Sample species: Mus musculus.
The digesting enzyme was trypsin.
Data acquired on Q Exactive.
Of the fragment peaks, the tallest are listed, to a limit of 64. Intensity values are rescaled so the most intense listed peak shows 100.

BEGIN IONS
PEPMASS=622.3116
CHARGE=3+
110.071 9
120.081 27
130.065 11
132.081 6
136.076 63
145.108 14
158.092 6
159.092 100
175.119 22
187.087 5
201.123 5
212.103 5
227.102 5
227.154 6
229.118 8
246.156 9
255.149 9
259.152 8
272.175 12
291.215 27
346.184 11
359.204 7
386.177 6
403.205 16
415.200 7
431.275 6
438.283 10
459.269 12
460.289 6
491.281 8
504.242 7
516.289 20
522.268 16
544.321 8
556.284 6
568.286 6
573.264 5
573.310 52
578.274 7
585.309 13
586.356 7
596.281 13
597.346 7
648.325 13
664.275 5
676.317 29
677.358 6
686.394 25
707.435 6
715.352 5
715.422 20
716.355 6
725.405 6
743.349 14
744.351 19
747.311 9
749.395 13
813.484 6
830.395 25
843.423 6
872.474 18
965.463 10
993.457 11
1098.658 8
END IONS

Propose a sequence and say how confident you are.
(itraq4)-NSLGC(cam)PGYWLGLGGNR
Confidence: 99%

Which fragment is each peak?
imm(Y) (136.08), cleaved tag (145.11), y1-NH3 (158.09), imm(W) (159.09), y1 (175.12), internal-SL (201.12), b1 (259.15), b2 (346.18), y4-NH3 (386.18), y4 (403.21), a3 (431.28), b3 (459.27), b4 (516.29), y6-NH3 (556.28), y6 (573.31), a5 (648.33), b5 (676.32), y7 (686.39), b7 (830.40), y8 (872.47), a8 (965.46), b8 (993.46)